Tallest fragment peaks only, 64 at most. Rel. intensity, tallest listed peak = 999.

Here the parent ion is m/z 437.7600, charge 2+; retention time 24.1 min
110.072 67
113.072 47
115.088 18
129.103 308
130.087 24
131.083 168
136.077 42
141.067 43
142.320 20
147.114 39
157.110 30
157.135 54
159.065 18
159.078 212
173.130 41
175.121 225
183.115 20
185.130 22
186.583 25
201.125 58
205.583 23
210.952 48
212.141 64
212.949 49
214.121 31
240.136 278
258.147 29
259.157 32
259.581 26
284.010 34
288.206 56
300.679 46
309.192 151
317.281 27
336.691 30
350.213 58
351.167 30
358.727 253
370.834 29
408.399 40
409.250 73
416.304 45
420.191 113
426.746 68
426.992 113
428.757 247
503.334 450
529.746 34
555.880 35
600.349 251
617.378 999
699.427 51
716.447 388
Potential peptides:
1) GTVNSKLR (0.90)
Modifications: none; Molecular formula: C36H67N13O12; Cleavages seen: 7 of 7; Organism: Homo sapiens; Observed mass: 873.505 Da
Annotation:
110.072 67 ?
113.072 47 ?
115.088 18 ?
129.103 308 ?
130.087 24 ?
131.083 168 a2+
136.077 42 ?
141.067 43 b2-H2O+
142.320 20 ?
147.114 39 ?
157.110 30 y1-H2O+
157.135 54 ?
159.065 18 ?
159.078 212 b2+
173.130 41 int TV-CO
175.121 225 y1+
183.115 20 int TV-H2O
185.130 22 ?
186.583 25 ?
201.125 58 int TV
205.583 23 ?
210.952 48 ?
212.141 64 ?
212.949 49 ?
214.121 31 int VN
240.136 278 b3-H2O+
258.147 29 b3+
259.157 32 ?
259.581 26 ?
284.010 34 ?
288.206 56 y2+
300.679 46 y5-NH3++
309.192 151 y5++
317.281 27 ?
336.691 30 ?
350.213 58 y6-NH3++
351.167 30 ?
358.727 253 y6++
370.834 29 ?
408.399 40 ?
409.250 73 y7++
416.304 45 y3+
420.191 113 ?
426.746 68 ?
426.992 113 ?
428.757 247 parent-H2O++
503.334 450 y4+
529.746 34 ?
555.880 35 ?
600.349 251 y5-NH3+
617.378 999 y5+
699.427 51 y6-NH3+
716.447 388 y6+

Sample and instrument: Organism(s): Homo sapiens. Protein cleavage by trypsin. Fragmentation was done with HCD.